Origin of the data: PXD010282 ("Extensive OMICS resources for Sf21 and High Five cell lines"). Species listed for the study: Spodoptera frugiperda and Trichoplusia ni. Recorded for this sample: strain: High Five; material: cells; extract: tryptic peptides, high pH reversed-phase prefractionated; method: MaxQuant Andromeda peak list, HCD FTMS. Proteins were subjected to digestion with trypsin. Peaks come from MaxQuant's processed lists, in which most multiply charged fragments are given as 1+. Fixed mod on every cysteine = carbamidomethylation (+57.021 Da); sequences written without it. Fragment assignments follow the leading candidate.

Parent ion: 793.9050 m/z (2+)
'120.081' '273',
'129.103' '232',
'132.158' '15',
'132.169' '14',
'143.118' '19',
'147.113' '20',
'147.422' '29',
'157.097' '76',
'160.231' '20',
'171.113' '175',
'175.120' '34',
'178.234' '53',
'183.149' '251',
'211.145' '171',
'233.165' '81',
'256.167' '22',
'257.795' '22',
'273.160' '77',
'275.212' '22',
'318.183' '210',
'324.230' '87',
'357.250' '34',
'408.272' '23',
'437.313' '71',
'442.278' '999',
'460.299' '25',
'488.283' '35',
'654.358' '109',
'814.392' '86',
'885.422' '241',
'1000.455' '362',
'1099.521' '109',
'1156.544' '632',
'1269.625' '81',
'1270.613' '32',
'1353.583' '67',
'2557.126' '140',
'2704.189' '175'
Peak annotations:
175.120,y1
442.278,y4
654.358,y6
814.392,y7
885.422,y8
1000.455,y9
1099.521,y10
1156.544,y11
1269.625,y12
171.113,b2
318.183,b3
488.283,b5
143.118,a2
129.103,int. GV-CO
157.097,int. GV
120.081,imm F
Candidate: VAFLGVDACPDPGLR (confidence 0.99)
Molecular formula: C70H111N19O21S | Theoretical neutral mass: 1585.7923 Da | Precursor error: +2.0 ppm | Matched intensity: 72% | Precursor neutral mass: 1585.795 Da | Residues the ladder does not order: V1-A2, P10-D11, P12-L14